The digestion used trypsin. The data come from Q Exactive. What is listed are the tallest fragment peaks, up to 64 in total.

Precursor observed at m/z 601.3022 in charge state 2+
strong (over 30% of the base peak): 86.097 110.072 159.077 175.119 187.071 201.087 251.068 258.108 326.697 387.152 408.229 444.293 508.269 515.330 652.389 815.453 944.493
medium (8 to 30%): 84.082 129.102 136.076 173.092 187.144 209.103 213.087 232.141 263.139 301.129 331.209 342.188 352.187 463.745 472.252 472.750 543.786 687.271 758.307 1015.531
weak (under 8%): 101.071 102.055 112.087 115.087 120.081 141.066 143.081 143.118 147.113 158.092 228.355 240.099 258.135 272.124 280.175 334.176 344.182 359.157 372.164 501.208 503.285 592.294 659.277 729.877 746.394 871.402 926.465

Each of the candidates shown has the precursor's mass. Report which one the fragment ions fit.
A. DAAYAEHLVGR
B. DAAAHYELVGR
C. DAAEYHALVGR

C; DAAEYHALVGR.

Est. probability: 0.99
Matched peaks: 86.10 = L/I immonium, 102.06 = E immonium, 110.07 = H immonium, 112.09 = R-17 immonium, 115.09 = internal AA-28, 136.08 = Y immonium, 143.08 = internal AA, 158.09 = y1-17, 159.08 = a2, 173.09 = internal AE-28, 175.12 = y1, 187.07 = b2, 201.09 = internal AE, 209.10 = internal HA, 232.14 = y2, 240.10 = b3-18, 258.11 = b3, 272.12 = internal AAE, 301.13 = internal YH, 326.70 = y6^2, 331.21 = y3, 359.16 = a4, 372.16 = internal YHA, 387.15 = b4, 408.23 = y7^2, 444.29 = y4, 463.75 = y8-18^2, 472.75 = y8^2, 501.21 = internal AEYH, 508.27 = y9^2, 515.33 = y5, 543.79 = y10^2, 592.29 = p-18^2, 652.39 = y6, 659.28 = a6, 687.27 = b6, 758.31 = b7, 815.45 = y7, 871.40 = b8, 944.49 = y8, 1015.53 = y9